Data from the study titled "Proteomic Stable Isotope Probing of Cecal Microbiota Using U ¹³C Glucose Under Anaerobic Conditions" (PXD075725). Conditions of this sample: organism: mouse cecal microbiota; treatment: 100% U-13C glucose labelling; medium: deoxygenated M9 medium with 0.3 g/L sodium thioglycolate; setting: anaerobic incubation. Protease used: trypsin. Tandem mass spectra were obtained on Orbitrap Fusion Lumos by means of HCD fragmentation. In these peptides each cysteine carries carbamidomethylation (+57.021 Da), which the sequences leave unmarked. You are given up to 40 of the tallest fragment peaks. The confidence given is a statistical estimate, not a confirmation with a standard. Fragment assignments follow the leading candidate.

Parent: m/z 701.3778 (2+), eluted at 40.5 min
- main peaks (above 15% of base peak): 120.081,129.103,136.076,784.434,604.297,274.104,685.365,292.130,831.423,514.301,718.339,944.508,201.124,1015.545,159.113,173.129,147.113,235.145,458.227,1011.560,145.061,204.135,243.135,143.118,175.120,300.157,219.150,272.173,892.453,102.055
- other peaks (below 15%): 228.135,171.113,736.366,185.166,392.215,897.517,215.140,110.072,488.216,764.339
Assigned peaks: imm F 120.08, y1-H2O 129.10, y8 784.43, y7 685.37, b3 292.13, y5 514.30, y1 147.11, y10 1011.56, b2 145.06, y2 204.14, y9 897.52, b5-NH3 488.22
Suggested sequence: SGFVNIVGNPNVGK
Chance of being right: 99%
Elemental formula: C62H100N18O19; Theoretical neutral mass: 1400.7412 Da; Mass error: -0.1 ppm; Intensity explained: 40%; Cleavages seen: 9 of 13; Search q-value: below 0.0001